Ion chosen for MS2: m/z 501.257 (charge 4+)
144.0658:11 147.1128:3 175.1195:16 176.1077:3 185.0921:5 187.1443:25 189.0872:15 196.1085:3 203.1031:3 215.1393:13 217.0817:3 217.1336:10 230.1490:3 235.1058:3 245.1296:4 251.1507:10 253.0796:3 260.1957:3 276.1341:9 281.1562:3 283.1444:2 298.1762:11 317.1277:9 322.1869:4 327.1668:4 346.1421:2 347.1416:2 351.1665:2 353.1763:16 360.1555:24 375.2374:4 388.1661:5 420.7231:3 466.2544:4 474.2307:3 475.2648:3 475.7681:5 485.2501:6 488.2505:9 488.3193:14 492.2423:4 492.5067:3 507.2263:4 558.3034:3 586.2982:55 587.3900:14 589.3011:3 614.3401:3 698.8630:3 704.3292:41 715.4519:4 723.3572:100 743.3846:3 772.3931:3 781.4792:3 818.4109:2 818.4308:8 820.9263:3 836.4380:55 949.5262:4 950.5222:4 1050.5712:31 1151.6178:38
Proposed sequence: DTKPFDFTTLLHTYFR [confident]
Molecular formula: C95H136N22O26; Monoisotopic mass: 2000.9996 Da; Matched intensity: 77%; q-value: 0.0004; Protein: Galactose mutarotase (NEMVEDRAFT_v1g134097, A7SVG9)
Annotation: y1+ at 175.1195, TT-H2O internal at 185.0921, TL-CO internal at 187.1443, a2+ at 189.0872, TT internal at 203.1031, TL internal at 215.1393, b2+ at 217.0817, PF-CO internal at 217.1336, TK internal at 230.1490, PF internal at 245.1296, LH internal at 251.1507, y2+ at 322.1869, b3-H2O+ at 327.1668, y5-H2O++ at 353.1763, PFD internal at 360.1555, y7++ at 475.2648, y3+ at 485.2501, KPFD internal at 488.2505, PFDF internal at 507.2263, y4+ at 586.2982, b5+ at 589.3011, b6+ at 704.3292, y5+ at 723.3572, y6-H2O+ at 818.4308, y6+ at 836.4380, y7+ at 949.5262, y7+ 13C at 950.5222, y8+ at 1050.5712, y9+ at 1151.6178

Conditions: The sample comes from Nematostella vectensis. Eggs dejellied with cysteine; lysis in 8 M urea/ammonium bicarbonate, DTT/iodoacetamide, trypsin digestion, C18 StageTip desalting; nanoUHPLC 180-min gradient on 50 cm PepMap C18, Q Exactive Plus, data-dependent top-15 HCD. Proteolysis was carried out with trypsin. These are deconvoluted peaks, so an ion of higher charge, the precursor included, can appear at its 1+ m/z.